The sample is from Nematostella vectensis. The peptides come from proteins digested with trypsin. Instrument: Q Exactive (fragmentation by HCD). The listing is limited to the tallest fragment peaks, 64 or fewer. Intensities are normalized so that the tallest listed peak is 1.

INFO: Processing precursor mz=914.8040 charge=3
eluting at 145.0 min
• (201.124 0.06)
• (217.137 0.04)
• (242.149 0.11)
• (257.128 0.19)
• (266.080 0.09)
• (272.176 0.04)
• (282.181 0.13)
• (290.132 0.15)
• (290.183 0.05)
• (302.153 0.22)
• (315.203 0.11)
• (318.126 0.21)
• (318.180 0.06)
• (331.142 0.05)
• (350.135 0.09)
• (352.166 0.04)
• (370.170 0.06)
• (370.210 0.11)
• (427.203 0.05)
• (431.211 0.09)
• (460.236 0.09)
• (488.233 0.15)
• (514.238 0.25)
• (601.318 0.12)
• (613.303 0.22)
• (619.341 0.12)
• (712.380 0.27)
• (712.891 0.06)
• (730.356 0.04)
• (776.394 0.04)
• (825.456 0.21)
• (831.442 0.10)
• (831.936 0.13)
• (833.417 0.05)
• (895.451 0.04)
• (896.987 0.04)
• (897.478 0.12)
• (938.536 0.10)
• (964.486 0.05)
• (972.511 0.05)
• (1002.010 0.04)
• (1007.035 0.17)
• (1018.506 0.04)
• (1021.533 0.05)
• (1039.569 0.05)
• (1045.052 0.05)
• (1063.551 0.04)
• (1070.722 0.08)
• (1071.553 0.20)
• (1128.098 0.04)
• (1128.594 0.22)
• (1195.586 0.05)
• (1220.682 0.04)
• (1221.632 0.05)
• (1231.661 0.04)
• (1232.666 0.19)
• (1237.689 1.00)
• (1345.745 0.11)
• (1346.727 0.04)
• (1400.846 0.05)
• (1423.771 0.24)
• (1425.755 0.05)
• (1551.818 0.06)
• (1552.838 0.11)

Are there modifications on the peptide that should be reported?
No, none to report.

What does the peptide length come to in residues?
Its length is 23 residues.

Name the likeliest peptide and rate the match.
  AVMWLEGYLQQWPTTILVVSHDR	0.99

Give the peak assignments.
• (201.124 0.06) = unassigned
• (217.137 0.04) = unassigned
• (242.149 0.11) = int(LQ)
• (257.128 0.19) = unassigned
• (266.080 0.09) = unassigned
• (272.176 0.04) = unassigned
• (282.181 0.13) = unassigned
• (290.132 0.15) = int(MW-CO)
• (290.183 0.05) = unassigned
• (302.153 0.22) = b3
• (315.203 0.11) = unassigned
• (318.126 0.21) = int(MW)
• (318.180 0.06) = unassigned
• (331.142 0.05) = unassigned
• (350.135 0.09) = int(EGY)
• (352.166 0.04) = unassigned
• (370.170 0.06) = unassigned
• (370.210 0.11) = int(LQQ)
• (427.203 0.05) = y3
• (431.211 0.09) = int(MWL)
• (460.236 0.09) = a4
• (488.233 0.15) = b4
• (514.238 0.25) = y4
• (601.318 0.12) = b5
• (613.303 0.22) = y5
• (619.341 0.12) = y11 2+
• (712.380 0.27) = y6
• (712.891 0.06) = unassigned
• (730.356 0.04) = b6
• (776.394 0.04) = unassigned
• (825.456 0.21) = y7
• (831.442 0.10) = y14-H2O 2+
• (831.936 0.13) = y14-NH3 2+
• (833.417 0.05) = unassigned
• (895.451 0.04) = unassigned
• (896.987 0.04) = y15 2+
• (897.478 0.12) = unassigned
• (938.536 0.10) = y8
• (964.486 0.05) = unassigned
• (972.511 0.05) = unassigned
• (1002.010 0.04) = unassigned
• (1007.035 0.17) = y17 2+
• (1018.506 0.04) = unassigned
• (1021.533 0.05) = unassigned
• (1039.569 0.05) = y9
• (1045.052 0.05) = unassigned
• (1063.551 0.04) = unassigned
• (1070.722 0.08) = unassigned
• (1071.553 0.20) = y18 2+
• (1128.098 0.04) = y19 2+
• (1128.594 0.22) = unassigned
• (1195.586 0.05) = unassigned
• (1220.682 0.04) = y11-NH3
• (1221.632 0.05) = unassigned
• (1231.661 0.04) = unassigned
• (1232.666 0.19) = unassigned
• (1237.689 1.00) = y11
• (1345.745 0.11) = unassigned
• (1346.727 0.04) = unassigned
• (1400.846 0.05) = unassigned
• (1423.771 0.24) = y12
• (1425.755 0.05) = unassigned
• (1551.818 0.06) = y13
• (1552.838 0.11) = unassigned